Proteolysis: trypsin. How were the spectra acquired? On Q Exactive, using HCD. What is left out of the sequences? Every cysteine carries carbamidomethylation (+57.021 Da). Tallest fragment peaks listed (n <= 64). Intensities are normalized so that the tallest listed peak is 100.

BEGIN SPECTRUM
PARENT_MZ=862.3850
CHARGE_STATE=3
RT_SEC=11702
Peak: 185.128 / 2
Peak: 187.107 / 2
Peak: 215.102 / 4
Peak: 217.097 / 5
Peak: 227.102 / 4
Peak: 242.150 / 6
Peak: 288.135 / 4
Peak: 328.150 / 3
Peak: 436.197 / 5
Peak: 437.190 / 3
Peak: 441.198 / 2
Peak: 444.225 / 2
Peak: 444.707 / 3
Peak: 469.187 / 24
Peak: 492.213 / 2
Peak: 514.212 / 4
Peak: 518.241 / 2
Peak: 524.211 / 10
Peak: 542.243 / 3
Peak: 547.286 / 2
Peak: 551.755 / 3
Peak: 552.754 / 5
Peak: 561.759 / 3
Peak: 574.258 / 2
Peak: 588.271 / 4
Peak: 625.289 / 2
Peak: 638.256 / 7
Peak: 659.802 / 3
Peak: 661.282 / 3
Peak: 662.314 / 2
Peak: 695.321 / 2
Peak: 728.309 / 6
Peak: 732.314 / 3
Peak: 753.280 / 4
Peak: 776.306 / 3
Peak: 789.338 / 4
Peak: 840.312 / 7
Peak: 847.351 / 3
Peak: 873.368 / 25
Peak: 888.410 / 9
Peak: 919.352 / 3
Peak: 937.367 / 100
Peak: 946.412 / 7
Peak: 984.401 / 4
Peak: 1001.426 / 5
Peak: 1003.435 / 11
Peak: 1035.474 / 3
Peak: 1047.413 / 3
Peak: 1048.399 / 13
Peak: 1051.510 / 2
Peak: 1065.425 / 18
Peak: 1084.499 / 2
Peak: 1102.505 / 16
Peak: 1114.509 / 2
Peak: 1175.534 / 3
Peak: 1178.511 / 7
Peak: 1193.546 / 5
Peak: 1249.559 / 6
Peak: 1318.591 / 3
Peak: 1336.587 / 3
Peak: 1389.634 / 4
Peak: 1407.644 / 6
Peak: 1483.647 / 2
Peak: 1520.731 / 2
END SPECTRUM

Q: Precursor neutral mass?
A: By the relation M = (m/z − 1.00728) × 3, M is 2584.133 Da.

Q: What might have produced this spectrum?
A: VDPETGEFAGVFSAIQPSDSDM(ox)GGR
Match confidence: 99%
Runners-up: none

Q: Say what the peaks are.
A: 436.197: y4, 638.256: y6, 753.280: y7, 840.312: y8, 937.367: y9, 469.187: y9++, 1065.425: y10, 1178.511: y11, 1483.647: y14, 215.102: b2, 441.198: b4, 542.243: b5, 728.309: b7, 946.412: b9, 1003.435: b10, 1102.505: b11, 1407.644: b14, 1520.731: b15, 574.258: y6-CH4SO, 873.368: y9-CH4SO, 919.352: y9-H2O, 437.190: y9-CH4SO++, 1001.426: y10-CH4SO, 1047.413: y10-H2O, 1048.399: y10-NH3, 524.211: y10-H2O++, 1114.509: y11-CH4SO, 1084.499: b11-H2O, 1318.591: b13-H2O, 1389.634: b14-H2O, 187.107: a2, 185.128: internal AI, 227.102: internal PE, 242.150: internal IQ, 328.150: internal PET, 514.212: internal PETGE, 661.282: internal PETGEF